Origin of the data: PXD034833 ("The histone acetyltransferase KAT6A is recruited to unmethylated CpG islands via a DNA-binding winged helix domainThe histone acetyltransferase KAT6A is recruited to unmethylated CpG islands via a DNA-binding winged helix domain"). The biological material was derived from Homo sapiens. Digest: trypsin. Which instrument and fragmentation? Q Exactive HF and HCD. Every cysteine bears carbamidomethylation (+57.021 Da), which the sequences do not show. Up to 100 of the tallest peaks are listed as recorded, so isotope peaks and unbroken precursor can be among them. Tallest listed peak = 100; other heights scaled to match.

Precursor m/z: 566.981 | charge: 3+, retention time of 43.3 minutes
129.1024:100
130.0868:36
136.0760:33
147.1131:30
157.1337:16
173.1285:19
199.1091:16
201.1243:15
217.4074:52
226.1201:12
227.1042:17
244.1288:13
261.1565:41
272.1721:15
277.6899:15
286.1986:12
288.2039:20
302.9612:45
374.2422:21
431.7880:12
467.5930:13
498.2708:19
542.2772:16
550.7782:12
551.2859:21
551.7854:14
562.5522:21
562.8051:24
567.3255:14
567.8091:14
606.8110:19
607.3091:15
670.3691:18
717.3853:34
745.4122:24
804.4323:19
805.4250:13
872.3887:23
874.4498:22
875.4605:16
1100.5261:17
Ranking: {"KGAKLTPEEEEILNK": "99%"}
Modifications: none
Monoisotopic mass: 1697.9200 Da
Bonds covered: 7 of 14
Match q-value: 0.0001
What each peak is: 129.1024 y1-18, 130.0868 y1-17, 147.1131 y1, 244.1288 y2-17, 261.1565 y2, 374.2422 y3, 550.7782 y9^2+, 606.8110 b11^2+, 607.3091 b11^2+ isotope, 745.4122 y6, 874.4498 y7, 875.4605 y7 isotope